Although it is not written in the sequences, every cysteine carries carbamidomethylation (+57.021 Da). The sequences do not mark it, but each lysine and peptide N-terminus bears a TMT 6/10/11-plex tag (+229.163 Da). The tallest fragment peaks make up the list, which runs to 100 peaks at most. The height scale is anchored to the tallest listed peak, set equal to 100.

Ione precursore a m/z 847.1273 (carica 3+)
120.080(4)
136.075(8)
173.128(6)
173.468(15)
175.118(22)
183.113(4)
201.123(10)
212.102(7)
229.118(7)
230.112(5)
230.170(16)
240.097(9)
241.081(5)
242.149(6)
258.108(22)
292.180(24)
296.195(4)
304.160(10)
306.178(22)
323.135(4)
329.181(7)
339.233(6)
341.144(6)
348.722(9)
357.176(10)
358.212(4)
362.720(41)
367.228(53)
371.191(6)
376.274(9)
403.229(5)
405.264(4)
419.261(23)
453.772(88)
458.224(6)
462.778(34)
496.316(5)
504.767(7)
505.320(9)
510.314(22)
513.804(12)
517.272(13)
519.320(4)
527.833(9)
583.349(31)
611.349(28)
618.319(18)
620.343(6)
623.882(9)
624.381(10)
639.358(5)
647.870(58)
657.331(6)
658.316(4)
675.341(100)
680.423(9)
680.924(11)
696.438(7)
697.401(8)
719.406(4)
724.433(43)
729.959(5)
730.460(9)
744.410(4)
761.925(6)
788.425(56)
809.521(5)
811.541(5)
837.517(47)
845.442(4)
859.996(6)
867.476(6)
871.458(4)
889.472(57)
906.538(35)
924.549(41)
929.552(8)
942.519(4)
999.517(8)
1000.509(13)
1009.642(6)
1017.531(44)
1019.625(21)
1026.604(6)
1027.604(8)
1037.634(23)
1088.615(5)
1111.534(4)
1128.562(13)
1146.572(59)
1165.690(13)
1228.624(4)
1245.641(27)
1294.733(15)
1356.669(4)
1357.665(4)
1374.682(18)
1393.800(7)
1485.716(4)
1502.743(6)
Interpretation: HPFLLSIQEVEQTLGTNVER, 99%
PTMs: only the fixed ones; Precursor mass error: -1.7 ppm; Bond coverage: 18 of 19; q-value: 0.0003; Measured neutral mass: 2538.360 Da; Residues whose order the peaks leave open: P2-F3
Interpreted peaks: [(175.12, "y1"), (304.16, "y2"), (403.23, "y3"), (517.27, "y4"), (618.32, "y5"), (675.34, "y6"), (788.43, "y7"), (889.47, "y8"), (1017.53, "y9"), (1146.57, "y10"), (1245.64, "y11"), (1374.68, "y12"), (1502.74, "y13"), (367.23, "b1"), (611.35, "b3"), (306.18, "b3++"), (724.43, "b4"), (362.72, "b4++"), (837.52, "b5"), (419.26, "b5++"), (924.55, "b6"), (462.78, "b6++"), (1037.63, "b7"), (519.32, "b7++"), (1165.69, "b8"), (583.35, "b8++"), (1294.73, "b9"), (647.87, "b9++"), (1393.80, "b10"), (697.40, "b10++"), (761.93, "b11++"), (657.33, "y6-H2O"), (658.32, "y6-NH3"), (871.46, "y8-H2O"), (999.52, "y9-H2O"), (1000.51, "y9-NH3"), (1128.56, "y10-H2O"), (1228.62, "y11-NH3"), (1356.67, "y12-H2O"), (1357.67, "y12-NH3"), (1485.72, "y13-NH3"), (906.54, "b6-H2O"), (453.77, "b6-H2O++"), (1019.63, "b7-H2O"), (510.31, "b7-H2O++"), (639.36, "b9-NH3++"), (867.48, "b13-H2O++"), (339.23, "a1"), (696.44, "a4"), (809.52, "a5"), (1009.64, "a7"), (173.13, "LS-CO internal"), (183.11, "LS-H2O internal"), (201.12, "LS internal"), (212.10, "QT-H2O internal"), (229.12, "EV internal"), (230.11, "QT internal"), (240.10, "QE-H2O internal"), (242.15, "IQ internal"), (258.11, "QE internal"), (329.18, "SIQ internal"), (357.18, "QEV internal"), (358.21, "PFL internal"), (371.19, "IQE internal"), (458.22, "SIQE internal"), (120.08, "F immonium"), (230.17, "intact tag")]

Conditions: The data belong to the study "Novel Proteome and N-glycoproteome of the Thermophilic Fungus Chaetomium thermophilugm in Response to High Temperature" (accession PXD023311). This sample is of Thermochaetoides thermophila origin. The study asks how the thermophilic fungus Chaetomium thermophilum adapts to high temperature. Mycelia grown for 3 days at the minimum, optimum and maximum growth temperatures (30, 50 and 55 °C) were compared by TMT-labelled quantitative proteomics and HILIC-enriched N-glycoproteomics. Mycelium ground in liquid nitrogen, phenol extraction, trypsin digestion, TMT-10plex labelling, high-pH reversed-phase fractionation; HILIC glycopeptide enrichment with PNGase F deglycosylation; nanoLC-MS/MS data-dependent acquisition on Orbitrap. Sample conditions: strain: CGMCC 3.17990; material: mycelium; medium: CCM medium; time: 3 days growth; temperature: 30, 50 and 55 °C mixed in one TMT set; fraction: 7. The proteins had been digested by trypsin. Fragment spectra were generated by HCD and measured on Q Exactive Plus.